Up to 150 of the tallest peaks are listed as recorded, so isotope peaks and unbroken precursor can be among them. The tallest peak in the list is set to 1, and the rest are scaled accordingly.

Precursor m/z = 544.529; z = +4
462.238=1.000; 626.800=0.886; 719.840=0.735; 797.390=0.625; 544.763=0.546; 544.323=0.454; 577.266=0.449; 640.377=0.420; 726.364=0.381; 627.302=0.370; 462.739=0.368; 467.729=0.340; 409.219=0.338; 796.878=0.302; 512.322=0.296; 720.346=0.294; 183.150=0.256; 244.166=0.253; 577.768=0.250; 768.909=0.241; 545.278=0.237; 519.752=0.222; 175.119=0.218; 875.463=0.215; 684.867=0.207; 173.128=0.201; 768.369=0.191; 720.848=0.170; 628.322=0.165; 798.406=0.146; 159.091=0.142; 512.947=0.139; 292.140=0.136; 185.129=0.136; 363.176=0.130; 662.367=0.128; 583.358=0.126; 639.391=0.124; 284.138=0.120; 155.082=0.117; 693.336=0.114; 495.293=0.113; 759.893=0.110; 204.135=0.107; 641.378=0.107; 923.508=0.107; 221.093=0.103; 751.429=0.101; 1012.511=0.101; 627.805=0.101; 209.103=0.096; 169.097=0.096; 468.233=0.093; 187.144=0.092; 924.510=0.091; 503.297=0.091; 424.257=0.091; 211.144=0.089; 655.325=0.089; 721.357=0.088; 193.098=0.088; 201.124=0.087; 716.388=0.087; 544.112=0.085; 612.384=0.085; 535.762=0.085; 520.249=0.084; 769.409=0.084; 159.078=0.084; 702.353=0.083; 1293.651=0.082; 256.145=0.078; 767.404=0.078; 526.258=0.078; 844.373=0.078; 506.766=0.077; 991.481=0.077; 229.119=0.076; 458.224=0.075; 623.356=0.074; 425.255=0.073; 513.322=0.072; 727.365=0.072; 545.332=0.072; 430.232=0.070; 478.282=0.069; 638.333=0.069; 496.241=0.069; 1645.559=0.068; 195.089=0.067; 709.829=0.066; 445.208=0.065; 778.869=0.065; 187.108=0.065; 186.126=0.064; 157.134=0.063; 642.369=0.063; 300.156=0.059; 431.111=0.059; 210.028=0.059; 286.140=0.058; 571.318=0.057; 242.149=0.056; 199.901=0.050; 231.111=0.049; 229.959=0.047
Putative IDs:
1) KVVNAAGPWVDDVRSGDYAR (very high, 99%)
Modifications: none
Chemical formula: C95H147N29O30
Share of listed intensity explained: 46%
Bond coverage: 10 of 19
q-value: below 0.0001
Protein: Aerobic glycerol-3-phosphate dehydrogenase (glpD, Q99UH2)
Location: 225-244
Protein's organism: Staphylococcus aureus
Neutral mass: 2174.087 Da
Order not shown by the fragments: K1-A5, V13-D17, Y18-A19
Ions assigned: int(GP) 155.082 | Imm-W 159.091 | y1 175.119 | b2-NH3 211.144 | int(PW-CO) 256.145 | int(PW) 284.138 | y3 409.219 | b4-NH3 424.257 | y8 2+ 462.238 | y8 2+ iso1 462.739 | b5-NH3 495.293 | b5 512.322 | b5 iso1 513.322 | y9 2+ 519.752 | y10 2+ 577.266 | y10 2+ iso1 577.768 | b6 583.358 | a7 612.384 | b7-NH3 623.356 | y11 2+ 626.800 | y11 2+ iso1 627.302 | y11 2+ iso2 627.805 | b7 640.377 | b7 iso1 641.378 | y12 2+ 719.840 | y12 2+ iso1 720.346 | y12 2+ iso2 720.848 | y13 2+ 768.369 | y14 2+ 796.878 | b9 923.508 | b9 iso1 924.510

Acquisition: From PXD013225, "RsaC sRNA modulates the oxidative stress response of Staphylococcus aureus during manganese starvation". Origin (species): Staphylococcus aureus. Experimental condition: material: cytoplasmic proteins; method: label-free nanoLC-MS/MS. Digested with trypsin.